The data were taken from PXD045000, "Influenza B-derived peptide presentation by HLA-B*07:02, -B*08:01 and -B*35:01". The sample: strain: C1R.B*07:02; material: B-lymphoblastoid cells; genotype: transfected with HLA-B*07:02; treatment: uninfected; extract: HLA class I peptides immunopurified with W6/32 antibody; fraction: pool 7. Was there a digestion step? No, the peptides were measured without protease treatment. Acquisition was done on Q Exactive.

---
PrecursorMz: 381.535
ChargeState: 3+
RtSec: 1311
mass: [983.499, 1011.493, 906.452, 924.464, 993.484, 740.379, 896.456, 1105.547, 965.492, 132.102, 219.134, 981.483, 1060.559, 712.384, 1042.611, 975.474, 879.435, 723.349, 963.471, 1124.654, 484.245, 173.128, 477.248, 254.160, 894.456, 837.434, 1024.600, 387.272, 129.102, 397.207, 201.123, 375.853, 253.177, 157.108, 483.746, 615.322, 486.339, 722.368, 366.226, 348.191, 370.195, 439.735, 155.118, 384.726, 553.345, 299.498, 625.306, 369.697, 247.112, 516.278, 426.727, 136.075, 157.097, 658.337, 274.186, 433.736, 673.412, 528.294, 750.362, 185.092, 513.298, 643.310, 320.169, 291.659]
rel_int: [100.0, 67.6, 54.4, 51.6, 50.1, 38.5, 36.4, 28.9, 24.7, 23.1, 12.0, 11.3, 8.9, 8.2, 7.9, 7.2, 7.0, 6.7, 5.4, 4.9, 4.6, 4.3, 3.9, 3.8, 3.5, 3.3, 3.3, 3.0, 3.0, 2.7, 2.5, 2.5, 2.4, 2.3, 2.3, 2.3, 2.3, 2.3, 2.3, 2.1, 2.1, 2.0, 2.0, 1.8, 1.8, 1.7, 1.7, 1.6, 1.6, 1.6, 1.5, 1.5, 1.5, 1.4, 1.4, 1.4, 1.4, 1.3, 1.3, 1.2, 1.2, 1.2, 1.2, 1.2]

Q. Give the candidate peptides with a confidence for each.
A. RPDGRGTPSSL 0.99

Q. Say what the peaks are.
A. y1 = 132.102, int(PS-CO) = 157.097, int(PS) = 185.092, y2-H2O = 201.123, y2 = 219.134, b2 = 254.160, b5(2+) = 291.659, b6(2+) = 320.169, a7 = 712.384, b7-H2O = 722.368, b7-NH3 = 723.349, b7 = 740.379, b8 = 837.434, b9-H2O = 906.452, b9 = 924.464, a10 = 983.499, b10-H2O = 993.484, b10 = 1011.493

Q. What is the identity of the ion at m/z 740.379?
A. The peak at m/z 740.379 is b7: the first 7 residues (RPDGRGT), charge 1+.

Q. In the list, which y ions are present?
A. y1 and y2.

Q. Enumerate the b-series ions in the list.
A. b2, b5, b6, b7, b8, b9 and b10.